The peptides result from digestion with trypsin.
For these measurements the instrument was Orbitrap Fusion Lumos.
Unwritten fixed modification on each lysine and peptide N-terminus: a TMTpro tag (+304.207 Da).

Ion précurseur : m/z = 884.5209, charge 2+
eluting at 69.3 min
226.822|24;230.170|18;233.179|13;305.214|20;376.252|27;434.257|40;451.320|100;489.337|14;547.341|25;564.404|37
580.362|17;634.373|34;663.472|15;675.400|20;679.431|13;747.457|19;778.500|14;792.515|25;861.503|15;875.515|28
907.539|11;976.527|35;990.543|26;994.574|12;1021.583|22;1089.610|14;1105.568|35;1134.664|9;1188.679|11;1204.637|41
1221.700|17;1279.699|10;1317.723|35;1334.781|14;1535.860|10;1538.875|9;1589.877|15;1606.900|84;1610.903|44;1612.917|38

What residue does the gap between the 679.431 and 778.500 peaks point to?
It works out to 99.069, which fits valine (V) (residue mass 99.068).

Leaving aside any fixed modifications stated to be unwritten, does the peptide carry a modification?
No, none to report.

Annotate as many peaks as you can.
305.214 [whole tag], 376.252 [b1], 451.320 [y1], 489.337 [b2], 580.362 [y2], 675.400 [b4], 679.431 [y3], 778.500 [y4], 875.515 [b6], 990.543 [b7], 994.574 [y6], 1089.610 [b8], 1188.679 [b9], 1279.699 [y9], 1317.723 [b10]

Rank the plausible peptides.
AIGEVTDVVEK, 99%
Likely interfering peptide: ELSINDEVIK (2+, m/z 884.52): 547.341 [b2], 564.404 [y2], 634.373 [b3], 663.472 [y3], 747.457 [b4], 792.515 [y4], 861.503 [b5], 907.539 [y5], 976.527 [b6], 1021.583 [y6], 1105.568 [b7], 1134.664 [y7], 1204.637 [b8], 1221.700 [y8], 1334.781 [y9]